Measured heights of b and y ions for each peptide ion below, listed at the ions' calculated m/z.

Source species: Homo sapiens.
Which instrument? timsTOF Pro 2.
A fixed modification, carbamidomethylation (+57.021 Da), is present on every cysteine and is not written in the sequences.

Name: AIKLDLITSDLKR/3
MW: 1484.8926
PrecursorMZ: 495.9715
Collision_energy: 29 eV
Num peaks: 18
303.214 50 y2
309.682 27 y5 2+
327.713 66 b6 2+
360.206 11 y6 2+
416.298 46 y3
531.325 27 y4
541.334 74 b5
587.346 35 y10 2+
592.350 30 b11 2+
618.357 38 y5
651.393 24 y11 2+
654.419 58 b6
719.405 100 y6
767.503 36 b7
832.489 41 y7
945.573 24 y8
1060.600 10 y9
1173.684 34 y10

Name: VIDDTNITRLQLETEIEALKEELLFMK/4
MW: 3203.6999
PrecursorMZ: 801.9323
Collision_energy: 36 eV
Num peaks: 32
278.153 26 y2
328.187 70 b3
425.222 75 y3
443.214 23 b4
514.772 19 b9 2+
519.289 33 y8 2+
538.306 30 y4
571.314 45 b10 2+
575.831 10 y9 2+
611.349 20 y10 2+
635.344 27 b11 2+
651.390 18 y5
732.413 12 y12 2+
756.407 66 b13 2+
780.432 82 y6
806.931 48 b14 2+
847.458 22 y14 2+
872.436 79 b8
909.475 68 y7
911.979 38 y15 2+
968.521 19 y16 2+
992.515 100 b17 2+
1028.034 10 b18 2+
1037.570 11 y8
1141.621 10 b10
1150.654 9 y9
1217.667 59 y20 2+
1221.691 11 y10
1277.666 11 b22 2+
1350.734 39 y11
1463.818 10 y12
1592.860 23 y13

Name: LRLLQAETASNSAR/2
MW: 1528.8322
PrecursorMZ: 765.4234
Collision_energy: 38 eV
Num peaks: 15
270.192 58 b2
605.300 48 y6
624.419 71 b5
695.456 100 b6
706.348 23 y7
824.499 21 b7
835.390 46 y8
906.428 25 y9
925.547 46 b8
996.584 58 b9
1034.486 60 y10
1147.570 83 y11
1197.659 21 b11
1260.654 46 y12
1355.728 54 b13

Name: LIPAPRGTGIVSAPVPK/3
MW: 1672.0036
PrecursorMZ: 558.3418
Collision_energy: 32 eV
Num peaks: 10
244.166 81 y2
395.265 100 b4
440.287 88 y4
511.324 19 y5
538.335 25 b11 2+
598.356 100 y6
639.880 52 y13 2+
675.399 21 y14 2+
697.424 77 y7
723.925 75 y15 2+